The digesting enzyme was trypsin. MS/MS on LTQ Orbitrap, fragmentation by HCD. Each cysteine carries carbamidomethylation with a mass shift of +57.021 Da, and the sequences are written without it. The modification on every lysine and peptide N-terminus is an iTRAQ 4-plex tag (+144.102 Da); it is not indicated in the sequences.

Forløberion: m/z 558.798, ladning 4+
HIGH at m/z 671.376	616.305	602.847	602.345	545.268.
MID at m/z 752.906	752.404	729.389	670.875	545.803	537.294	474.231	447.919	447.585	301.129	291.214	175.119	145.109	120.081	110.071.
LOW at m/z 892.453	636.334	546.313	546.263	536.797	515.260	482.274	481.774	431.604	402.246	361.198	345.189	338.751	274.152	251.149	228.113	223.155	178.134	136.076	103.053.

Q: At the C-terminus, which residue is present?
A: Arginine, written R.

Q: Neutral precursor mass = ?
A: 2231.163 Da, which is the difference m/z − 1.00728 multiplied by 4.

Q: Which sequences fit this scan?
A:
1. EAEAAIYHLQLFEELRR, 0.99

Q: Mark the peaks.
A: 110.071 immonium H, 120.081 immonium F, 136.076 immonium Y, 145.109 whole tag, 175.119 y(1)+, 223.155 HL-CO internal, 251.149 HL internal, 274.152 b(1)+, 301.129 YH internal, 345.189 b(2)+, 447.585 y(10)+++, 447.919 y(10)+++ isotope, 474.231 b(3)+, 481.774 y(7)++, 482.274 y(7)++ isotope, 515.260 b(8)++, 536.797 y(8)-H2O++, 537.294 y(8)-NH3++, 545.268 b(4)+, 545.803 y(8)++, 602.345 y(9)++, 602.847 y(9)++ isotope, 616.305 b(5)+, 670.875 y(10)++, 671.376 y(10)++ isotope, 729.389 b(6)+, 752.404 y(11)++, 752.906 y(11)++ isotope, 892.453 b(7)+

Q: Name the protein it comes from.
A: Pyruvate kinase PKM (PKM, P14618), residues 384 to 400.

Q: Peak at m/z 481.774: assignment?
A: The ion y(7)++ accounts for m/z 481.774: the last 7 residues (LFEELRR), charge 2+.